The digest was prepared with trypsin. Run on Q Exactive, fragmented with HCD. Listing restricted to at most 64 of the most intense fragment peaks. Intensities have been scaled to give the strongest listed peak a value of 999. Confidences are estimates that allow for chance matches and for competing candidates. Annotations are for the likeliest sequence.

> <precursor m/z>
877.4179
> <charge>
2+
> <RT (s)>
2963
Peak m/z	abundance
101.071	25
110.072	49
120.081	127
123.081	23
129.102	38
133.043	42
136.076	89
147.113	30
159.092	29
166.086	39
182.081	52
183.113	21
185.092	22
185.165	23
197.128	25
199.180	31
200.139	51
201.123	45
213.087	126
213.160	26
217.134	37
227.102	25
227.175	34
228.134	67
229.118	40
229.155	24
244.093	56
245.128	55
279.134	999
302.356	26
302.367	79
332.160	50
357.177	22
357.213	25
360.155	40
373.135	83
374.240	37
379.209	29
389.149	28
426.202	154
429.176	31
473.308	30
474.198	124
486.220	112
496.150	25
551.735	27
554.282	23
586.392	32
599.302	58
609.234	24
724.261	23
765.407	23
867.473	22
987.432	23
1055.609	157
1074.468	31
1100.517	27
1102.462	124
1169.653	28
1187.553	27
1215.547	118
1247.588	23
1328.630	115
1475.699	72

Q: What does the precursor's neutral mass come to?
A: That works out to 1752.821 Da: (m/z − 1.00728) × 2.

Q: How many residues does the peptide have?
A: A total of 14 residues.

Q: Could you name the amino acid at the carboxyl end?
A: Tyrosine (Y)

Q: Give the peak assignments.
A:
- 182.081: y1
- 279.134: y2
- 426.202: y3
- 229.118: b2
- 389.149: b3
- 609.234: b5
- 724.261: b6
- 1102.462: b9
- 551.735: b9(2+)
- 1215.547: b10
- 1328.630: b11
- 1475.699: b12
- 201.123: a2
- 1074.468: a9
- 1187.553: a10
- 199.180: int II-28
- 217.134: int FP-28
- 227.175: int II
- 245.128: int FP
- 357.177: int DIQ
- 379.209: int IQH
- 496.150: int DC[Carbamidomethyl]GY
- 101.071: imm(Q)
- 110.072: imm(H)
- 120.081: imm(F)
- 133.043: imm(C(cam))
- 136.076: imm(Y)

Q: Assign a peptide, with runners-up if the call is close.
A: IDC[Carbamidomethyl]GYDIQHIIFPY
Posterior probability: 99%

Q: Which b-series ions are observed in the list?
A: b2, b3, b5, b6, b9, b10, b11 and b12.

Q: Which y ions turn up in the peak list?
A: y1, y2 and y3.

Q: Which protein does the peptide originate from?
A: Lpg0081 family Dot/Icm T4SS effector (JBJ86_11830, A0AAN5T1D1), residues 286 to 299.

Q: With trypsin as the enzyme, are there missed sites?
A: The peptide contains none.